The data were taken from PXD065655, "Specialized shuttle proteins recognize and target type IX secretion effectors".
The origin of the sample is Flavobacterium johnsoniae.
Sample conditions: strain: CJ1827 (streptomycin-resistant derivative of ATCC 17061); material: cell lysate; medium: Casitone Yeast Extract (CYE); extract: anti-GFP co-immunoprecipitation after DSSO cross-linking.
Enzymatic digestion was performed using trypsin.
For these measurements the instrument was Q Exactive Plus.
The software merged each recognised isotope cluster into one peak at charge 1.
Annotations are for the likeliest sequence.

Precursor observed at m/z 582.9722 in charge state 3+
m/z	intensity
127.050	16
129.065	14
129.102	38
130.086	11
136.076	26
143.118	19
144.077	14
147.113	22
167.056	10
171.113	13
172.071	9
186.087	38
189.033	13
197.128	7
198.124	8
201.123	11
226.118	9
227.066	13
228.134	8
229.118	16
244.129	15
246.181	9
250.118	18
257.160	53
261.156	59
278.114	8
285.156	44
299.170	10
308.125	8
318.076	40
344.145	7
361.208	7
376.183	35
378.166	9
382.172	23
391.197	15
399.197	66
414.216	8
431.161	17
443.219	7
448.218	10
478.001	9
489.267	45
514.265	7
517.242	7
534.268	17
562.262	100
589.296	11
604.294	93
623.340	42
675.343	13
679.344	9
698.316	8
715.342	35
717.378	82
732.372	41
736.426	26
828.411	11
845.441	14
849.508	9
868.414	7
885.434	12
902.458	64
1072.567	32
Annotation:
mz,ion
129.102,y1-H2O
130.086,y1-NH3
136.076,immonium Y
143.118,int. IG-CO
144.077,a1
147.113,y1
171.113,int. IG
172.071,b1
186.087,int. GQ
201.123,int. LD-CO
228.134,int. LN
229.118,int. LD
244.129,y2-NH3
250.118,int. NY-CO
257.160,a2
261.156,y2
278.114,int. NY
285.156,b2
299.170,int. LGQ
344.145,int. DLD
376.183,y3
382.172,b3-NH3
391.197,int. LNY
399.197,b3
414.216,y7-H2O++
443.219,y8-NH3++
448.218,int. NYIG
489.267,y4
534.268,a4
562.262,b4
604.294,y5
675.343,b5
715.342,b6-NH3
717.378,y6
732.372,b6
845.441,b7
1072.567,y10
Best match: (+57.02)-NLNYIGLGQLDLDNK (85%)
PTMs: carbamidomethylation on the N-terminus; Formula: C76H123N21O26; Explained intensity: 73%; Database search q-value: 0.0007